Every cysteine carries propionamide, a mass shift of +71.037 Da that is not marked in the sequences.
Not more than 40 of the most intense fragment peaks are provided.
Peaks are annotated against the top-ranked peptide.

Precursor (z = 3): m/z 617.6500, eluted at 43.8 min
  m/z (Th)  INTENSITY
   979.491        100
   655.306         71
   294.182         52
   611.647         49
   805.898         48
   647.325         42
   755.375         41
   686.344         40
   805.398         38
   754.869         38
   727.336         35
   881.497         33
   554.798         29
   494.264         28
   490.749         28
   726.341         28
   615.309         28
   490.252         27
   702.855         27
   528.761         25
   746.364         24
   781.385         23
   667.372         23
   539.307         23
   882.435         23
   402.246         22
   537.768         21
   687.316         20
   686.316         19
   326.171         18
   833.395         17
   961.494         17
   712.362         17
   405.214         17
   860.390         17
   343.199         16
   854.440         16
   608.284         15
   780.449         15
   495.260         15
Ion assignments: y2 at 294.18; y4 at 494.26; y6 at 781.39; y7 at 882.44; y8 at 979.49; y8²⁺ at 490.25; y11²⁺ at 647.33; y13²⁺ at 754.87; y14²⁺ at 805.40; b3 at 343.20; y3-H2O at 405.21; y8-H2O at 961.49; y12-NH3²⁺ at 702.86; y13-NH3²⁺ at 746.36; b3-NH3 at 326.17; b6-H2O at 655.31; b7-H2O at 726.34; b7-NH3 at 727.34; b8-H2O at 854.44; precursor-H2O³⁺ at 611.65; int(PTCLAE) at 686.32; y8²⁺ iso1 at 490.75; y13²⁺ iso1 at 755.38; y14²⁺ iso1 at 805.90
Peptide call: QLTSQDAKPTCLAEFK (confidence 99%)
Chemical formula: C80H131N21O27S | Theoretical neutral mass: 1849.9244 Da | Error: +2.0 ppm | Intensity explained: 70% | Bond coverage: 8 of 15 | From protein: Protein-tyrosine kinase 2-beta (PTK2B, Q14289) | Protein positions: 288-303 | Precursor neutral mass: 1849.928 Da | Order taken from the database: Q1-L2, S4-Q5, D6-K8, C11-L12, A13-E14, F15-K16

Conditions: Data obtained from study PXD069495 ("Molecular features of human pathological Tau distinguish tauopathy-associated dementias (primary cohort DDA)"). The sample derives from Homo sapiens. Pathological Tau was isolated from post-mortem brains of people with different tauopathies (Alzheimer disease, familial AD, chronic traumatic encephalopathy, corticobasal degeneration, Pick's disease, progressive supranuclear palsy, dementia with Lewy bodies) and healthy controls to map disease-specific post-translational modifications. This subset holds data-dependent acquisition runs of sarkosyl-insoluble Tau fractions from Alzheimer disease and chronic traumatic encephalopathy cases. Protease used: trypsin. Instrument = timsTOF Pro.